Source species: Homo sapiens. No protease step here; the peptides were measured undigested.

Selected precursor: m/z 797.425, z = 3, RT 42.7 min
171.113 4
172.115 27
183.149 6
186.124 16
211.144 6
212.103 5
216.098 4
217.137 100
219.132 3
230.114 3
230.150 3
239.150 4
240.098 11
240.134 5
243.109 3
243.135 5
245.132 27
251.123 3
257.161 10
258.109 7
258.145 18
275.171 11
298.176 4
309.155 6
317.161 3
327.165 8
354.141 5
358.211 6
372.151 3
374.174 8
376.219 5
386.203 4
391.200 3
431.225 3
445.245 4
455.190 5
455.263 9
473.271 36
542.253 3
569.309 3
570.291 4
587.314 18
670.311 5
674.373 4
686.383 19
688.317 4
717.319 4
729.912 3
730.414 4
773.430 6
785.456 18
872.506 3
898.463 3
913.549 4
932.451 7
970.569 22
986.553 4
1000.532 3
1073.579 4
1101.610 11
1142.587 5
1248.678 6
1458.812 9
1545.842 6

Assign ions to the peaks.
y_2 at 275.171, y_3 at 376.219, y_4 at 473.271, y_5 at 587.314, y_6 at 686.383, y_7 at 785.456, y_8 at 913.549, y_9 at 970.569, y_10 at 1101.610, y_11 at 1248.678, y_13 at 1458.812, y_13^2+ at 729.912, y_14 at 1545.842, y_14^2+ at 773.430, y_19^2+ at 1073.579, b_2 at 245.132, b_3 at 374.174, b_6 at 717.319, b_8 at 932.451, b_10 at 1142.587, y_2-H2O at 257.161, y_2-NH3 at 258.145, y_3-H2O at 358.211, y_4-H2O at 455.263, y_5-H2O at 569.309, y_5-NH3 at 570.291, y_18-NH3^2+ at 1000.532, a_2 at 217.137, internal PL-CO at 183.149, internal GK at 186.124, internal PL at 211.144, internal NP at 212.103, internal NT at 216.098, internal TQ at 230.114, internal TK at 230.150, internal EQ-H2O at 240.098, internal QN at 243.109, internal IE at 243.135, internal EQ at 258.109, internal SPL at 298.176, internal PTQ-H2O at 309.155, internal PTQ at 327.165, internal EQN-H2O at 354.141, internal EQN at 372.151, internal NTKS at 431.225, internal SPLF at 445.245, internal PLFMGK at 674.373, y_13^2+ iso1 at 730.414

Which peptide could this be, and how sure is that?
1) MIEQNTKSPLFMGKVVNPTQK (0.99)

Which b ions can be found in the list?
b2, b3, b6, b8 and b10.

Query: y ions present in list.
y2, y3, y4, y5, y6, y7, y8, y9, y10, y11, y13, y14 and y19.